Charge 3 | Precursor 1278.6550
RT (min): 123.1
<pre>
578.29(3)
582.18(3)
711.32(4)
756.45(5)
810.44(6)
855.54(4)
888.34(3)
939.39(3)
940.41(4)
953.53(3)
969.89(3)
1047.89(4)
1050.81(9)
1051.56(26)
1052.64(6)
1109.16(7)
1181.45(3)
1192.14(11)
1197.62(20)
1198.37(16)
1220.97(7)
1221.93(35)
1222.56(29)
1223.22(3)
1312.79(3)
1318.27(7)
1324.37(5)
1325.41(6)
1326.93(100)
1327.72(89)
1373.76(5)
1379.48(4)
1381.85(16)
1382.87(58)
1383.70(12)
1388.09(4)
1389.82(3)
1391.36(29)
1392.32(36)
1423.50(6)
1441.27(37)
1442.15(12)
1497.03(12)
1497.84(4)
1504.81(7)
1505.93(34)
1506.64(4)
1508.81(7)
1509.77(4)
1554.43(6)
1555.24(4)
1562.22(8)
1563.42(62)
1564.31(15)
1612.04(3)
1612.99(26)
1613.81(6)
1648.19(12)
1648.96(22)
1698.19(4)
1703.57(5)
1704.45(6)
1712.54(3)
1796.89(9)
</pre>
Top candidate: IEPAQAVDEVEPLPEDYYTR[+10.0083]PVNLTEVTTLQQR[+10.0083] [0.99]
Modified residues: a heavy SILAC label on R20 and a heavy SILAC label on R33; Calculated mass: 3832.9274 Da; Error: +4.1 ppm; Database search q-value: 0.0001; Protein match: Dynactin subunit 4 (DCTN4, Q9UJW0); Position in protein: 216-248; Neutral mass: 3832.943 Da
Interpreted peaks:
<pre>
578.29(3) ?
582.18(3) ?
711.32(4) ?
756.45(5) y6
810.44(6) ?
855.54(4) y7
888.34(3) ?
939.39(3) ?
940.41(4) ?
953.53(3) b9
969.89(3) ?
1047.89(4) ?
1050.81(9) ?
1051.56(26) y17++
1052.64(6) ?
1109.16(7) y18++
1181.45(3) b11
1192.14(11) y31-H2O+++
1197.62(20) ?
1198.37(16) y31+++ or y10
1220.97(7) ?
1221.93(35) y20++
1222.56(29) ?
1223.22(3) ?
1312.79(3) y11
1318.27(7) ?
1324.37(5) ?
1325.41(6) ?
1326.93(100) y22++
1327.72(89) ?
1373.76(5) b13-H2O
1379.48(4) ?
1381.85(16) ?
1382.87(58) y23-H2O++
1383.70(12) ?
1388.09(4) ?
1389.82(3) ?
1391.36(29) ?
1392.32(36) ?
1423.50(6) ?
1441.27(37) y24++
1442.15(12) ?
1497.03(12) y25-H2O++
1497.84(4) ?
1504.81(7) ?
1505.93(34) y25++
1506.64(4) ?
1508.81(7) y13
1509.77(4) y13 isotope
1554.43(6) ?
1555.24(4) ?
1562.22(8) ?
1563.42(62) y26++
1564.31(15) ?
1612.04(3) ?
1612.99(26) y27++
1613.81(6) ?
1648.19(12) y28++
1648.96(22) ?
1698.19(4) ?
1703.57(5) ?
1704.45(6) ?
1712.54(3) y29++
1796.89(9) y31++
</pre>

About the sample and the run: The sample was obtained from Homo sapiens. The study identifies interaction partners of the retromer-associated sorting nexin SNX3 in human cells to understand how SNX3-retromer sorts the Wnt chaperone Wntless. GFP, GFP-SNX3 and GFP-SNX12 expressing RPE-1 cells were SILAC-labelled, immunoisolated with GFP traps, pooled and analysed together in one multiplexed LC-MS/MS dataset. Sample details: strain: RPE-1; material: cell lysate; extract: GFP nanotrap immunoprecipitation; silac channels: GFP (light), GFP-SNX3 (medium), GFP-SNX12 (heavy). Proteins were cut into peptides with trypsin. MS2 spectra: CID, acquired on LTQ Orbitrap Velos. Fragments were measured at unit resolution, so match them within 0.5 m/z.